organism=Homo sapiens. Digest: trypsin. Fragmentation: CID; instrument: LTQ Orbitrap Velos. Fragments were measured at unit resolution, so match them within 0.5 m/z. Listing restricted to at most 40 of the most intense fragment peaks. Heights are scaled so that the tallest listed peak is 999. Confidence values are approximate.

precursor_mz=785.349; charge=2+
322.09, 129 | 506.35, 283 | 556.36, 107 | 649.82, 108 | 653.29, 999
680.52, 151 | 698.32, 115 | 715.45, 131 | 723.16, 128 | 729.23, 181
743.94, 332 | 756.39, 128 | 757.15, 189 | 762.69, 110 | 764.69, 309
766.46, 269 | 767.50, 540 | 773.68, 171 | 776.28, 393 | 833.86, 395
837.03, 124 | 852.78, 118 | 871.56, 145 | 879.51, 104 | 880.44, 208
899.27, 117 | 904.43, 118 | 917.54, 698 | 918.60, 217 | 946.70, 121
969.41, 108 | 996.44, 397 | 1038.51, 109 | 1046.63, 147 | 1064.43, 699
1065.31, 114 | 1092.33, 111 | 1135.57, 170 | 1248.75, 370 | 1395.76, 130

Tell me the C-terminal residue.
Valine, symbol V.

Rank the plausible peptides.
ETDDIDDIFALM(ox)GV
Confidence: 99%

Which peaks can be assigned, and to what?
[(322.09, "y3 +M(ox)GV"), (506.35, "y5 +AL"), (653.29, "y6 +F"), (766.46, "y7 +I"), (996.44, "y9 +DD"), (917.54, "b8"), (1064.43, "b9 +F"), (1135.57, "b10 +A"), (1248.75, "b11 +L"), (1395.76, "b12 +M(ox)"), (556.36, "b5-H2O"), (1046.63, "b9-H2O"), (776.28, "precursor-H2O(2+)"), (918.60, "b8 iso1"), (1065.31, "b9 iso1")]